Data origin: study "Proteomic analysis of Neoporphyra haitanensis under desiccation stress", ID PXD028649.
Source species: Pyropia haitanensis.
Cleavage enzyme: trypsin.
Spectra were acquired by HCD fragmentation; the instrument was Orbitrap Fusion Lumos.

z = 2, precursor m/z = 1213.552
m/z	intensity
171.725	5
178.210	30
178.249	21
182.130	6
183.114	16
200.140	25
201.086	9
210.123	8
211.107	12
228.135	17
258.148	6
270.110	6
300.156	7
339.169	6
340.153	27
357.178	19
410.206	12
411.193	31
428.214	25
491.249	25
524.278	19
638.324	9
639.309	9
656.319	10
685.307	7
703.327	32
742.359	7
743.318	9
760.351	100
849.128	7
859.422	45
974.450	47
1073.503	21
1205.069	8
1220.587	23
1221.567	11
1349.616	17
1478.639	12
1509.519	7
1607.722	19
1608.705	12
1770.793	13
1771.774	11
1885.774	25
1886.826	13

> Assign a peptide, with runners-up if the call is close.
{"QVEAIDYEEEFVDVGPDSQEK": "almost certain"}

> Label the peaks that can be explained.
491.249 -> y4 | 703.327 -> y6 | 760.351 -> y7 | 859.422 -> y8 | 974.450 -> y9 | 1073.503 -> y10 | 1220.587 -> y11 | 1349.616 -> y12 | 1478.639 -> y13 | 1607.722 -> y14 | 1770.793 -> y15 | 1885.774 -> y16 | 228.135 -> b2 | 357.178 -> b3 | 428.214 -> b4 | 656.319 -> b6 | 258.148 -> y2-18 | 685.307 -> y6-18 | 743.318 -> y7-17 | 210.123 -> b2-18 | 211.107 -> b2-17 | 339.169 -> b3-18 | 340.153 -> b3-17 | 410.206 -> b4-18 | 411.193 -> b4-17 | 524.278 -> b5-17 | 638.324 -> b6-18 | 639.309 -> b6-17 | 200.140 -> a2 | 201.086 -> int(EA) | 270.110 -> int(GPD) | 300.156 -> int(VEA)

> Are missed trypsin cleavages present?
No missed cleavages.

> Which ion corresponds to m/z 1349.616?
The ion y12 gives the peak at m/z 1349.616; it corresponds to the last 12 residues (EFVDVGPDSQEK), charge 1+.